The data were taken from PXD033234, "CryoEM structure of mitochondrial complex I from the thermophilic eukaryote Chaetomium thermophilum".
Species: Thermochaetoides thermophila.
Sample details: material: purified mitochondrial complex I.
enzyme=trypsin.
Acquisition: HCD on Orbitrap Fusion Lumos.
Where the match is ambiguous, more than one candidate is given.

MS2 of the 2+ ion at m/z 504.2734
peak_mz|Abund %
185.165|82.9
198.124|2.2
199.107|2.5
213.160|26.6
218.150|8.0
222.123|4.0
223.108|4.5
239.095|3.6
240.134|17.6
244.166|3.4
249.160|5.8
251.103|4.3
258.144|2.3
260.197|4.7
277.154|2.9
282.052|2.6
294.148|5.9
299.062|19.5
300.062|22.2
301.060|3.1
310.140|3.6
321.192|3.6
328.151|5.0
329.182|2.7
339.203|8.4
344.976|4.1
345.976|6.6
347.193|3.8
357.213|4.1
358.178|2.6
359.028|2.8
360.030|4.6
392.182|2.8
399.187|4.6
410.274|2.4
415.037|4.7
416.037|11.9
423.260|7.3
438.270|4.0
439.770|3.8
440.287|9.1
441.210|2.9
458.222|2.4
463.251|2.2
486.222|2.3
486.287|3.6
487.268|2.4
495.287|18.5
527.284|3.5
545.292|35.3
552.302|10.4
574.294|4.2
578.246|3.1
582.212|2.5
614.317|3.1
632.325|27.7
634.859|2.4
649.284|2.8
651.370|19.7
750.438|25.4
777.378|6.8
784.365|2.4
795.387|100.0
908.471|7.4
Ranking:
- VIYSPTEAK 0.99
Mods: none | Calculated mass: 1006.5335 Da | Precursor error: -1.3 ppm | Intensity explained: 55% | Bonds covered: 6 of 8 | From protein: Succinate--CoA ligase [ADP-forming] subunit beta, mitochondrial (CTHT_0005390, G0RY46)
Peak assignments: a2 = 185.165; internal PT = 199.107; b2 = 213.160; y2 = 218.150; internal YS-CO = 223.108; internal IY-CO = 249.160; internal YS = 251.103; internal IY = 277.154; internal PTE-H2O = 310.140; internal PTE = 328.151; y3-H2O = 329.182; y3 = 347.193; internal PTEA = 399.187; b4 = 463.251; y5-H2O = 527.284; y5 = 545.292; y6-H2O = 614.317; y6 = 632.325; y7-H2O = 777.378; y7 = 795.387; y8 = 908.471